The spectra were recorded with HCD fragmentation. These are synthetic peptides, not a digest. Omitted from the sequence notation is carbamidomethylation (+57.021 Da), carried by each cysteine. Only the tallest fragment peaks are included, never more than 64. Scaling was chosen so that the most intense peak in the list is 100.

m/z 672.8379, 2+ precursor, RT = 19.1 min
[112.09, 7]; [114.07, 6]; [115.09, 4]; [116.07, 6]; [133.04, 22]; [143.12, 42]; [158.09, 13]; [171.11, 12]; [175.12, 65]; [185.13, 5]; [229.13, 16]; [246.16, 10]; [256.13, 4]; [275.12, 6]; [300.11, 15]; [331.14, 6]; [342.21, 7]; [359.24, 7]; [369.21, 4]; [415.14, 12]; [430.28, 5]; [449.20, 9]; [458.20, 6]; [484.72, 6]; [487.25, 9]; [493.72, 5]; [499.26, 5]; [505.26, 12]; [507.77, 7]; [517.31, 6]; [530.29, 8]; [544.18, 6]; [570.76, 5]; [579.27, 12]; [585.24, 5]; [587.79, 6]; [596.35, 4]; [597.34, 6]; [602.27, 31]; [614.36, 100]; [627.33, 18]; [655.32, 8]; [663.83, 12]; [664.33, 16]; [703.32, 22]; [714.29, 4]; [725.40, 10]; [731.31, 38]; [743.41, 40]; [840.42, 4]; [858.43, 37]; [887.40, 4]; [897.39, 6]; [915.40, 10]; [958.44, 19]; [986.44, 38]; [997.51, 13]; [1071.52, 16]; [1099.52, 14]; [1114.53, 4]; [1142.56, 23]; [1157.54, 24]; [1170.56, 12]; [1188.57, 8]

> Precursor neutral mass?
Neutral mass: 1343.661 Da; formula: (m/z − 1.00728) × 2.

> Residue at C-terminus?
The residue is arginine (R).

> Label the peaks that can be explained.
y1 = 175.12, y2 = 246.16, y3 = 359.24, y4 = 430.28, y5 = 517.31, y6 = 614.36, y7 = 743.41, y8 = 858.43, y9^2+ = 507.77, y10^2+ = 587.79, b2 = 171.11, b3 = 331.14, b4 = 487.25, b5 = 602.27, b6 = 731.31, b8 = 915.40, b8^2+ = 458.20, b9 = 986.44, b9^2+ = 493.72, b10 = 1099.52, b11 = 1170.56, y1-17 = 158.09, y2-17 = 229.13, y3-17 = 342.21, y6-18 = 596.35, y6-17 = 597.34, y7-18 = 725.40, y8-18 = 840.42, y9-17 = 997.51, y9-17^2+ = 499.26, y10-17 = 1157.54, y10-17^2+ = 579.27, b5-17 = 585.24, b6-17 = 714.29, b8-18 = 897.39, b8-18^2+ = 449.20, b9-18^2+ = 484.72, a2 = 143.12, a6 = 703.32, a8 = 887.40, a9 = 958.44, a10 = 1071.52, a11 = 1142.56, precursor-18^2+ = 663.83, precursor-17^2+ = 664.33, internal AL = 185.13, internal PSA = 256.13, internal PSAL = 369.21, imm. R-17 = 112.09, imm. C(cam) = 133.04

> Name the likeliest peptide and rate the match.
AVCRDEPSALAR
Probability correct: 0.99

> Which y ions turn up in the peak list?
y1, y2, y3, y4, y5, y6, y7, y8, y9 and y10.

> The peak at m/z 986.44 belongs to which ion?
m/z 986.44 is due to b9, that is, the first 9 residues (AVCRDEPSA), charge 1+.

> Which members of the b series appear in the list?
b2, b3, b4, b5, b6, b8, b9, b10 and b11.

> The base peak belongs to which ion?
You are looking at y6 at m/z 614.36, which corresponds to the last 6 residues (PSALAR), charge 1+.